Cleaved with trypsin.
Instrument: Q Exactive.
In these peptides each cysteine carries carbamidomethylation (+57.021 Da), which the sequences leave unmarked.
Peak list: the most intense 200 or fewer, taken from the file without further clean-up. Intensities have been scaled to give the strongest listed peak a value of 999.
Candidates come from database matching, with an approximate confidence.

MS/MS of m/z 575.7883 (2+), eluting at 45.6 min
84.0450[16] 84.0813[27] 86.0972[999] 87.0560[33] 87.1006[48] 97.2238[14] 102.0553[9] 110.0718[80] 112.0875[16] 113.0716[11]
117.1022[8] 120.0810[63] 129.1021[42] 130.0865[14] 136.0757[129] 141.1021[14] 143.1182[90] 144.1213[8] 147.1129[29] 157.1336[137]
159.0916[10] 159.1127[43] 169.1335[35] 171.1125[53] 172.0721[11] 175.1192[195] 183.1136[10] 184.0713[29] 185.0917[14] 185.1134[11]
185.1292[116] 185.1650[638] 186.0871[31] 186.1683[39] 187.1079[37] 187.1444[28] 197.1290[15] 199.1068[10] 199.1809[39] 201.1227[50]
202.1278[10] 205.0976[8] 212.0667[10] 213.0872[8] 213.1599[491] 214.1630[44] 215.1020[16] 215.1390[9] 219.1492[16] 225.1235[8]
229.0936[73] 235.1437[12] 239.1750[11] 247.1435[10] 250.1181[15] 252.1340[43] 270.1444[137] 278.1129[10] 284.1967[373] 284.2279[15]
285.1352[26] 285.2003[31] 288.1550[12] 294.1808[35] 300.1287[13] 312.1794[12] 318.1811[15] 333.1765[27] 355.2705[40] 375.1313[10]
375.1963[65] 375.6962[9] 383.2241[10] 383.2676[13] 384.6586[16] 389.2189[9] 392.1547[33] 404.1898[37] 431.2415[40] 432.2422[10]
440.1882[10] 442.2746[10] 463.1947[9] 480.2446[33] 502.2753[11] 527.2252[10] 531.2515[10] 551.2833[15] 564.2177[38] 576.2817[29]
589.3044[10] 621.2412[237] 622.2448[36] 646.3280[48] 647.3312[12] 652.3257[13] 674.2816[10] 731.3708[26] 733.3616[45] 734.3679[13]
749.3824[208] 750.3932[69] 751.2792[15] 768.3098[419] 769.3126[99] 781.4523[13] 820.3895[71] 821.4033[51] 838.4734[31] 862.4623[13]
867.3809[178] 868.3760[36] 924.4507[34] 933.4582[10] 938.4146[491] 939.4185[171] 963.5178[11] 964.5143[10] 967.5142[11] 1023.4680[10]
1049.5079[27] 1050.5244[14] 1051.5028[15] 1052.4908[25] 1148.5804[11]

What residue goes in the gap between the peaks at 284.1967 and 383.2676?
Delta = 99.0709; match: valine (V) (residue mass 99.0684).

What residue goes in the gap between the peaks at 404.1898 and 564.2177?
The observed gap, 160.0279, agrees with the residue mass of cysteine (C) with carbamidomethylation, 160.0306.

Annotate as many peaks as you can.
y1+	175.1192
y4+	404.1898
y5+	564.2177
y6+	621.2412
y7+	768.3098
y7++	384.6586
y8+	867.3809
y9+	938.4146
y10+	1051.5028
b2+	213.1599
b3+	284.1967
b4+	383.2676
y7-NH3+	751.2792
a2+	185.1650
a4+	355.2705
int. AV-CO	143.1182
int. IA-CO	157.1336
int. AV	171.1125
int. IA	185.1292
int. FG	205.0976
int. VF-CO	219.1492
int. VF	247.1435
int. AVF	318.1811
L/I immonium	86.0972
R-NH3 immonium	112.0875
F immonium	120.0810
L/I immonium 13C	87.1006
int. AV-CO 13C	144.1213
a2+ 13C	186.1683
b2+ 13C	214.1630
b3+ 13C	285.2003
y6+ 13C	622.2448
y7+ 13C	769.3126
y9+ 13C	939.4185

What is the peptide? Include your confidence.
VIAVFGCGGDR
Certainty: secure

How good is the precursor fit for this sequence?
The m/z should be 575.7873 in theory, so the error is +1.7 ppm.

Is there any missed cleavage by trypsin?
None.

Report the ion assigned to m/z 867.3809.
m/z 867.3809, ion y8+, the last 8 residues (VFGCGGDR), charge 1+.

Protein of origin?
UDP-N-acetylmuramoyl-L-alanyl-D-glutamate--2,6-diaminopimelate ligase (murE, Q1D0S5), residues 376 to 386.